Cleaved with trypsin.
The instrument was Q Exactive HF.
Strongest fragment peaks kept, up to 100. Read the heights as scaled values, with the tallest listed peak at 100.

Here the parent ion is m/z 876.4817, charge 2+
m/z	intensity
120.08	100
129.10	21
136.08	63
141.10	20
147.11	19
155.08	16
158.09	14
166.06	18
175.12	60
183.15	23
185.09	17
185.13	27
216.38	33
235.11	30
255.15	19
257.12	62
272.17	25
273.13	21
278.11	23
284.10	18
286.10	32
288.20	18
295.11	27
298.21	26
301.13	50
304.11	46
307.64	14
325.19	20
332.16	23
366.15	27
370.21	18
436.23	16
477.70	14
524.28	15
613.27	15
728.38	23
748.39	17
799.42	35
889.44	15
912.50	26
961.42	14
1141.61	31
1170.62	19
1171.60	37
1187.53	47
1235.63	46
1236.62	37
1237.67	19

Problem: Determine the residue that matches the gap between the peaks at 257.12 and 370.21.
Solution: A difference of 113.09 is observed; it matches leucine or isoleucine (L/I), residue mass 113.08.

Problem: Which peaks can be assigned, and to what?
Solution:
- y1 +R, 175.12
- y2 +P, 272.17
- y6, 728.38
- y7 +A, 799.42
- y8 +I, 912.50
- y10 +QT, 1141.61
- b3 +GAQ, 257.12
- b4 +L, 370.21
- y1-NH3, 158.09
- y2-NH3, 255.15

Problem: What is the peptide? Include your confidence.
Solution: GAQLLQQTIAWAQAPR
How sure: high

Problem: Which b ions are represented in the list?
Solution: b3 and b4.

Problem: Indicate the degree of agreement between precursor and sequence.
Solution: Theoretical m/z 876.4812; mass error +0.6 ppm.

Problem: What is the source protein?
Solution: anthranilate synthase (AM402_11985, A0AAJ3Y442, Proteus mirabilis), residues 179 to 194; the same sequence is also encoded elsewhere (other genes: 1).